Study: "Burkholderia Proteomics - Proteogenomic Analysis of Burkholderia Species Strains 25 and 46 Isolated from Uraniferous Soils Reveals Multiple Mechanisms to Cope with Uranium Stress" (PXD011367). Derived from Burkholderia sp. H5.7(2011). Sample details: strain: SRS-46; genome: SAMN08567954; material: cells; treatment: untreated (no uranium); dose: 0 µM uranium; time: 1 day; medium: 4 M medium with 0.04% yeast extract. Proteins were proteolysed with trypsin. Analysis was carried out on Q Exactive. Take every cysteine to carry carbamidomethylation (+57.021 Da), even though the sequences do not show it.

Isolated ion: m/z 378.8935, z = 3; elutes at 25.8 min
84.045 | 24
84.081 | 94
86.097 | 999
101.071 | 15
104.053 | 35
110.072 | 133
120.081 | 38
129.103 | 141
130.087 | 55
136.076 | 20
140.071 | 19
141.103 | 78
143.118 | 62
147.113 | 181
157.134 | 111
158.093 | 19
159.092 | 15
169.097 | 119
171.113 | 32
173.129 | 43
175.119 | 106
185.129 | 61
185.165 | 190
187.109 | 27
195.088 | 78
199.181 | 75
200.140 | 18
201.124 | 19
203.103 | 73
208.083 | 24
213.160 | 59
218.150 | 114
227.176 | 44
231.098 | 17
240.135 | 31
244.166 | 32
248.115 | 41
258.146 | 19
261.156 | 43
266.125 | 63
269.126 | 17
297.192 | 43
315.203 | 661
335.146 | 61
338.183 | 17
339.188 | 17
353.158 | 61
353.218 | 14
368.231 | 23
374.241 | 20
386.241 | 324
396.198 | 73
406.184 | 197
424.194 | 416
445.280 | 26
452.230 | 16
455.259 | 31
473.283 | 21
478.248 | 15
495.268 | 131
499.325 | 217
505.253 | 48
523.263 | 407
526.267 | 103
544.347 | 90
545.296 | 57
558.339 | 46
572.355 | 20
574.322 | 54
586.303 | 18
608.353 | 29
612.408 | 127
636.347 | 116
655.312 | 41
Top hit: HGASAVLLAPAK (very high, 99%)
PTMs: none
Elemental formula: C51H87N15O14
Calculated monoisotopic mass: 1133.6557 Da
Precursor error: +2.6 ppm
Intensity explained: 83%
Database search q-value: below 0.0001
Order not fixed by the main ion series: H1-G2
Identified fragments: immonium L/I (86.097), y3 (315.203), b5 (424.194), b6 (523.263), y4 (386.241), y5 (499.325), b5-H2O (406.184), internal VL-CO (185.165), y1 (147.113), y1-H2O (129.103), immonium H (110.072), a6 (495.268), y6 (612.408), internal AP (169.097), b7 (636.347), y2 (218.150), internal LA-CO (157.134), immonium K-NH3 (84.081), internal AP-CO (141.103), b2 (195.088), internal LL-CO (199.181), a5 (396.198), b3 (266.125), internal AV-CO (143.118), internal LA (185.129), b4 (353.158), b4-H2O (335.146), internal VL (213.160), y1-NH3 (130.087), b6-H2O (505.253), internal LL (227.176), y3-H2O (297.192), b3-H2O (248.115), internal AV (171.113), internal APA (240.135), a7 (608.353), y4-H2O (368.231), y2-NH3 (201.124), internal SAV (258.146), y2-H2O (200.140), internal LAPA (353.218)